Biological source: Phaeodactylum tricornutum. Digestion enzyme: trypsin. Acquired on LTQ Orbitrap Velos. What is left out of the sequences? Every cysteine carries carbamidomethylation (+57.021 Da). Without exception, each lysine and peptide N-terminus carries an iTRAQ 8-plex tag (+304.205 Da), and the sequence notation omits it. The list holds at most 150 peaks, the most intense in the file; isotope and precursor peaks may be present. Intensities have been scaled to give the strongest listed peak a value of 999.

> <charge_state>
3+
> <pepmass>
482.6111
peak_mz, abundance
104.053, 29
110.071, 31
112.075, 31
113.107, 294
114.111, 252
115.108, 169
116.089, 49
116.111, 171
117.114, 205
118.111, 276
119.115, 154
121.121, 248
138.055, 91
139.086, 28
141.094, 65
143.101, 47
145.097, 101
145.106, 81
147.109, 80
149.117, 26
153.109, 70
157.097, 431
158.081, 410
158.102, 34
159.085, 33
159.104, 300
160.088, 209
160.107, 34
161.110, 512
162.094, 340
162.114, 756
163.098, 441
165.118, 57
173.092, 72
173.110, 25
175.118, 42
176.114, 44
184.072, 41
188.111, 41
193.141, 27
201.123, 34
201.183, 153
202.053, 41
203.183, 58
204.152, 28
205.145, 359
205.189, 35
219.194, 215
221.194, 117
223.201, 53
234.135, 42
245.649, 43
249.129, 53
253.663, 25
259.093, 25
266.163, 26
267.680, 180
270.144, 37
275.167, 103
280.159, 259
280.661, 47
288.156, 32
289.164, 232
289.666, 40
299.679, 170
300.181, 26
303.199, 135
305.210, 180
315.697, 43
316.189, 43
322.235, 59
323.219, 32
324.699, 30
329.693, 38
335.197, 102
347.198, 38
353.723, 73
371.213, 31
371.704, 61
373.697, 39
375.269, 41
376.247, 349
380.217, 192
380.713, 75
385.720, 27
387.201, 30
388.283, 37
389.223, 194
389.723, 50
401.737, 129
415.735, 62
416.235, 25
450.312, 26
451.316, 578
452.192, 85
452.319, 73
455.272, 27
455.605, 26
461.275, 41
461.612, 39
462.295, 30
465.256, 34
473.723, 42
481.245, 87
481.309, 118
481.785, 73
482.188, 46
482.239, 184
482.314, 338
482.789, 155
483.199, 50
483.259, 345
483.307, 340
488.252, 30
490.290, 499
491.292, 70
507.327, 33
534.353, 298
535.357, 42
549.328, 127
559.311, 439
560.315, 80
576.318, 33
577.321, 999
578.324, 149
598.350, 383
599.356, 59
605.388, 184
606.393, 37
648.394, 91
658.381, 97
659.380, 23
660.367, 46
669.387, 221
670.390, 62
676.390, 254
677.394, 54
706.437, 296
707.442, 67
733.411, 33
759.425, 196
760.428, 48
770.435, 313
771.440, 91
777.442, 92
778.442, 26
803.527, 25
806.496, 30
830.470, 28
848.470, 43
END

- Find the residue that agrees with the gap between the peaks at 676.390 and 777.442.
  The peaks are 101.052 apart, matching threonine (T) with residue mass 101.048.

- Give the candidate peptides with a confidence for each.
  ANSVTAM[+15.9949]K
Estimated confidence: 99%

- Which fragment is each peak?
  104.053: Imm-M, 113.107: reporter, 114.111: reporter, 115.108: reporter, 116.111: reporter, 117.114: reporter, 118.111: reporter, 119.115: reporter, 121.121: reporter, 267.680: y2-CH4SO²⁺, 270.144: internal-SVT-H2O, 288.156: internal-SVT, 299.679: y2²⁺, 300.181: y2²⁺+i, 303.199: y3-CH4SO²⁺, 305.210: cleaved tag, 335.197: y3²⁺, 353.723: y4-CH4SO²⁺, 376.247: b1, 385.720: y4²⁺, 451.316: y1, 452.319: y1+i, 461.275: precursor-CH4SO³⁺, 461.612: precursor-CH4SO³⁺+i, 462.295: a2, 490.290: b2, 491.292: b2+i, 534.353: y2-CH4SO, 535.357: y2-CH4SO+i, 549.328: a3, 559.311: b3-H2O, 560.315: b3-H2O+i, 577.321: b3, 578.324: b3+i, 598.350: y2, 599.356: y2+i, 605.388: y3-CH4SO, 606.393: y3-CH4SO+i, 648.394: a4, 658.381: b4-H2O, 659.380: b4-H2O+i, 669.387: y3, 670.390: y3+i, 676.390: b4, 677.394: b4+i, 706.437: y4-CH4SO, 707.442: y4-CH4SO+i, 759.425: b5-H2O, 760.428: b5-H2O+i, 770.435: y4, 771.440: y4+i, 777.442: b5, 778.442: b5+i, 830.470: b6-H2O, 848.470: b6

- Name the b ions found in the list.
  b1, b2, b3, b4, b5 and b6.

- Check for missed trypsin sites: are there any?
  Missed sites: 0.